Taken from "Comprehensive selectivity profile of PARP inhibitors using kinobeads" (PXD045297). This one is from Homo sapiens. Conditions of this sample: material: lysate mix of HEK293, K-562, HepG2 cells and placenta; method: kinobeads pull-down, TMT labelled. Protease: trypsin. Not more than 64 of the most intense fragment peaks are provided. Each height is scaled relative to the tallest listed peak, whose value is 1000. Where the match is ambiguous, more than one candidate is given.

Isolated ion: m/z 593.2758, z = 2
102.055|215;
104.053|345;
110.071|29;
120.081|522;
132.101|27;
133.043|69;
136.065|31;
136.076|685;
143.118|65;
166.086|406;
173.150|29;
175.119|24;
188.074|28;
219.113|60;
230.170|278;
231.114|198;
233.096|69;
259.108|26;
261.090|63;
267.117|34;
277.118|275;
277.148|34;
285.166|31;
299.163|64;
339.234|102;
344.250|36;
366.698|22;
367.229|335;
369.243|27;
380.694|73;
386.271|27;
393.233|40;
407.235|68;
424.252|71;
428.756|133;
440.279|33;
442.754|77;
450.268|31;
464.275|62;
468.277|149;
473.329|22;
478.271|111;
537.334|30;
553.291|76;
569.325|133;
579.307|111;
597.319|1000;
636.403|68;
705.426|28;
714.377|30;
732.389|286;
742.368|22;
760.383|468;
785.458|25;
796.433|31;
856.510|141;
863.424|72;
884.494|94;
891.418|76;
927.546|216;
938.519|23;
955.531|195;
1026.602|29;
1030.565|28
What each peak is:
y1: 166.09
b1: 367.23
b2: 468.28
b3: 597.32
b4: 760.38
b4 2+: 380.69
b5: 891.42
y2-H2O: 277.12
b2-H2O: 450.27
b3-H2O: 579.31
b4-H2O: 742.37
a1: 339.23
a2: 440.28
a3: 569.33
a4: 732.39
a5: 863.42
int. ME-CO: 233.10
int. ME: 261.09
imm. E: 102.06
imm. M: 104.05
imm. H: 110.07
imm. F: 120.08
imm. Y: 136.08
tag ion: 230.17
Best candidate: (tmt)-HTEYMEF
Posterior probability: 98%
PTMs: a TMT 6/10/11-plex tag on the N-terminus | Monoisotopic mass: 1184.5375 Da | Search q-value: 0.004 | Neutral mass: 1184.537 Da